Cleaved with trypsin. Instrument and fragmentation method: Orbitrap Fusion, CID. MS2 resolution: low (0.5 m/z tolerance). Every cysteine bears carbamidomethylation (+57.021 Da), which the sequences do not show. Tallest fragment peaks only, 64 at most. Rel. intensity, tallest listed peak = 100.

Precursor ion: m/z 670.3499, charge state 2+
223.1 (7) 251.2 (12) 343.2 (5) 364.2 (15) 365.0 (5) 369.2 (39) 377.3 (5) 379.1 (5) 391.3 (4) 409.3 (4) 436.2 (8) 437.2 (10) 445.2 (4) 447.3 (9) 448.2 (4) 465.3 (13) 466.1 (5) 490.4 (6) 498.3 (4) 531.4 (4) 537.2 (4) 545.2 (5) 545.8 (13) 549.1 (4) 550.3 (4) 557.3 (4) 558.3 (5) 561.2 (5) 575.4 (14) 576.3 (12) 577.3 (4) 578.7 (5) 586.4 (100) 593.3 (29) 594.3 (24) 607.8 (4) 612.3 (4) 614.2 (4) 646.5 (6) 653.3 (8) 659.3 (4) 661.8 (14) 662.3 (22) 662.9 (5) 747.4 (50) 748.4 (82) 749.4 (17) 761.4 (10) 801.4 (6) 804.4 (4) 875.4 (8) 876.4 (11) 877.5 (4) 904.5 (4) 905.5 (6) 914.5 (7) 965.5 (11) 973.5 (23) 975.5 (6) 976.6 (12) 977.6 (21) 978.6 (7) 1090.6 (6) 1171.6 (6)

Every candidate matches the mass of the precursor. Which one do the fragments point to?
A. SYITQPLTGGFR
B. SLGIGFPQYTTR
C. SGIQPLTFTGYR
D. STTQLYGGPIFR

A

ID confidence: 0.99
Ions assigned:
- 747.4: y7
- 593.3: b5
- 364.2: b3
- 575.4: b5-H2O
- 465.3: b4
- 251.2: b2
- 976.6: y9
- 437.2: a4
- 447.3: b4-H2O
- 436.2: y4
- 875.4: y8
- 223.1: a2
- 466.1: b4 isotope
- 365.0: b3 isotope
- 379.1: y3
- 904.5: b8
- 537.2: y5